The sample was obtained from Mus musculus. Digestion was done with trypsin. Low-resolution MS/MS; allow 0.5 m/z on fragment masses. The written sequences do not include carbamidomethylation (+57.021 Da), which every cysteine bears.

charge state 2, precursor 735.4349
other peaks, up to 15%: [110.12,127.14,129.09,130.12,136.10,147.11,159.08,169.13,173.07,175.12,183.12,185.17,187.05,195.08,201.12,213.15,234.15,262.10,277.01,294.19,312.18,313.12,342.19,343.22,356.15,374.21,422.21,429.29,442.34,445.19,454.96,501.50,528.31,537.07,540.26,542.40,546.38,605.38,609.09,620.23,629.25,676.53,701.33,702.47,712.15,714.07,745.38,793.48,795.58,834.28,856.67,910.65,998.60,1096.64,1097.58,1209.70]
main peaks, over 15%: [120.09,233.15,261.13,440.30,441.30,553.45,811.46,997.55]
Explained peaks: 147.11 is y1 | 343.22 is y3 | 440.30 is y4 | 553.45 is y5 | 811.46 is y7 | 910.65 is y8 | 997.55 is y9 | 1096.64 is y10 | 1209.70 is y11 | 605.38 is y11 2+ | 261.13 is b2 | 374.21 is b3 | 129.09 is y1-H2O | 422.21 is y4-H2O | 793.48 is y7-H2O | 356.15 is b3-H2O | 542.40 is b5-H2O | 233.15 is a2 | 120.09 is immonium F | 441.30 is y4 isotope | 998.60 is y9 isotope | 1097.58 is y10 isotope
Proposed peptide: IFIVSVEELPPVK (almost certain)
Modified residues: none; Elemental formula: C71H116N14O19; Intensity explained: 62%; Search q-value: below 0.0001; Source protein: Obscurin-like 1 (Obsl1, F7AGE9); Residues: 248-260; Precursor neutral mass: 1468.855 Da; Order not fixed by the main ion series: I1-F2, P11-V12